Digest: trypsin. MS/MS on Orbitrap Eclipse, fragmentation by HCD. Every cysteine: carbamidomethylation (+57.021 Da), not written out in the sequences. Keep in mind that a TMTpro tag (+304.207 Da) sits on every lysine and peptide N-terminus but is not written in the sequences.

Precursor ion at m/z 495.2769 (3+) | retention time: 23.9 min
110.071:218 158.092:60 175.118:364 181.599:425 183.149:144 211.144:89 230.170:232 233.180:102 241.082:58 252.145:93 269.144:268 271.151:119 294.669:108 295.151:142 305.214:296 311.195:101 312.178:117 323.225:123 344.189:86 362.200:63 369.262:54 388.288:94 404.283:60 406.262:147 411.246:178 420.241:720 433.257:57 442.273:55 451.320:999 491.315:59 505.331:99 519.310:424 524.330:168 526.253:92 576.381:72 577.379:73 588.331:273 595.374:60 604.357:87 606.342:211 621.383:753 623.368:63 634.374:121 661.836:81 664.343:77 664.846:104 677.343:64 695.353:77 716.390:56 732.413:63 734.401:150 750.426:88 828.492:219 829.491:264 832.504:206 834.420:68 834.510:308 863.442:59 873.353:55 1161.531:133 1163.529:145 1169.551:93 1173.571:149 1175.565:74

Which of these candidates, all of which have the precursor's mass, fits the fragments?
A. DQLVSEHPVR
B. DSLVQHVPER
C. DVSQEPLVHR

Candidate C: DVSQEPLVHR. Compare the matched b and y ions: 2 for A, 2 for B and 12 for C.

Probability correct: 99%
Assigned peaks: 110.071 [imm H]; 158.092 [y1-NH3]; 175.118 [y1]; 183.149 [internal PL-CO]; 211.144 [internal PL]; 295.151 [y2-NH3]; 305.214 [intact tag]; 311.195 [y5++]; 312.178 [y2]; 411.246 [y3]; 420.241 [b1]; 491.315 [a2]; 519.310 [b2]; 524.330 [y4]; 588.331 [b3-H2O]; 604.357 [y5-NH3]; 606.342 [b3]; 621.383 [y5]; 716.390 [b4-H2O]; 732.413 [y6-H2O]; 734.401 [b4]; 750.426 [y6]; 863.442 [b5]